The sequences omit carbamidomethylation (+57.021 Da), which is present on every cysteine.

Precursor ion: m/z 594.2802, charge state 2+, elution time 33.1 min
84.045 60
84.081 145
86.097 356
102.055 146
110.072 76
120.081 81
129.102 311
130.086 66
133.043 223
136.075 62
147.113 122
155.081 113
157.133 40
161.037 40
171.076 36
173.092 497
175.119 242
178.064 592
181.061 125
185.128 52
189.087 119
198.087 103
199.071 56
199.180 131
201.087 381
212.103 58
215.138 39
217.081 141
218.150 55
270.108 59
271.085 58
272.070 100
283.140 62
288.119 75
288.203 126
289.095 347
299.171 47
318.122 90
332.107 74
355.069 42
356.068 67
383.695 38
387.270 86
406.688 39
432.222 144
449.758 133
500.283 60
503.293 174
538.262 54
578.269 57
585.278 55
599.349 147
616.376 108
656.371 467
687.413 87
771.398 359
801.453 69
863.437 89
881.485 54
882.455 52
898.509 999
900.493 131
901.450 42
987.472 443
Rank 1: AESEDGPDVLR (prob. 99%)
Mods: none
Chemical formula: C48H78N14O21
Mass error: -0.6 ppm
From protein: Protein transport protein SEC23 (100114786, A0A7M7GDQ9)
Taxon: Nasonia vitripennis
Residues whose order the peaks leave open: A1-E2, P7-D8
Peak assignments:
  84.05 imm E-H2O
  86.10 imm L/I
  102.06 imm E
  173.09 a2
  175.12 y1
  201.09 b2
  270.11 b3-H2O
  288.12 b3
  288.20 y2
  332.11 internal-SED
  387.27 y3
  585.28 parent-H2O 2+
  599.35 y5
  656.37 y6
  771.40 y7
  987.47 y9

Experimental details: The sample material stems from Nasonia vitripennis. Protease: trypsin. Data were collected on Q Exactive HF.